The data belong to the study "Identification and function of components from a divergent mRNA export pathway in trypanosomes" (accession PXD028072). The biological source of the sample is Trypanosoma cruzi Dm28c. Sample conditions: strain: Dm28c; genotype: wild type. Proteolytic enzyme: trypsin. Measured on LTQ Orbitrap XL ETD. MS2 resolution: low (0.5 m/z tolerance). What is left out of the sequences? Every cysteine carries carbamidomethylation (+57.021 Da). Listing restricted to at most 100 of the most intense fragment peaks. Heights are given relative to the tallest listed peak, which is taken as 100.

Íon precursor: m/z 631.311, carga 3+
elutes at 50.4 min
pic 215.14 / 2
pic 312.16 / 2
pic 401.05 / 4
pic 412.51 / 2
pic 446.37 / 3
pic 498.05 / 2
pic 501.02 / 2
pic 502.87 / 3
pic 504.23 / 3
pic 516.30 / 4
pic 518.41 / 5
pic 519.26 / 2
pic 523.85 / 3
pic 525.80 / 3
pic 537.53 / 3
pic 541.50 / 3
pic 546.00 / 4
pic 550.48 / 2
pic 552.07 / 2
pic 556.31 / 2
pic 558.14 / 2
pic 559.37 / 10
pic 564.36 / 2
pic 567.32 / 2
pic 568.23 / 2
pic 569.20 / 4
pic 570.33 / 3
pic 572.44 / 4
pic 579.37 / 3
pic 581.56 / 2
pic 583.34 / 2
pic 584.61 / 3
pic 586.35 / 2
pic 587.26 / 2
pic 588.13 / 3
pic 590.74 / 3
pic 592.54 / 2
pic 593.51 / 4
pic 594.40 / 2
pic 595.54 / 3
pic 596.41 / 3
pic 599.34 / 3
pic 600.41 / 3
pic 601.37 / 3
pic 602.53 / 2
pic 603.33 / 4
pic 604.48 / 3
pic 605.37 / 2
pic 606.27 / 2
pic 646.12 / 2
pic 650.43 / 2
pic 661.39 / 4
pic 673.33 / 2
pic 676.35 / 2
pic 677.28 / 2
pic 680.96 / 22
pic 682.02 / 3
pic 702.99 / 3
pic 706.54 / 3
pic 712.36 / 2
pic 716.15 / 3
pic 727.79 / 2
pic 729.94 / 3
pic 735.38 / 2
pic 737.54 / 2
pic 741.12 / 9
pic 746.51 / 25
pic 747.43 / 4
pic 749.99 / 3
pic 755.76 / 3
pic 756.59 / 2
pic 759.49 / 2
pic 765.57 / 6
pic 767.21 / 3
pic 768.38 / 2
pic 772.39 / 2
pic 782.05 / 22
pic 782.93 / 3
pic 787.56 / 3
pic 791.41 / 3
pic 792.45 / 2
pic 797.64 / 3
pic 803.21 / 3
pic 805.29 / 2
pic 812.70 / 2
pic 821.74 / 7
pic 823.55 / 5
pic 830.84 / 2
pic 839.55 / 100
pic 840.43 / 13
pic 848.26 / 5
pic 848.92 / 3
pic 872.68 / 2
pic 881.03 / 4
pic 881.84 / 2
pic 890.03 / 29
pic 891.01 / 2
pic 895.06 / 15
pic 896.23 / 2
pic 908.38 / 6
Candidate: ITDAMNEIESLRGEASR
Conf.: 0.99
Close rivals: none
Mods: none; Elemental formula: C76H130N24O30S; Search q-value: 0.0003; Taxon: Trypanosoma cruzi
Interpreted peaks: y10^2 (559.37), y12^2 (680.96), y13^2 (746.51), y14^2 (782.05), y15^2 (839.55), y16^2 (890.03), b2 (215.14)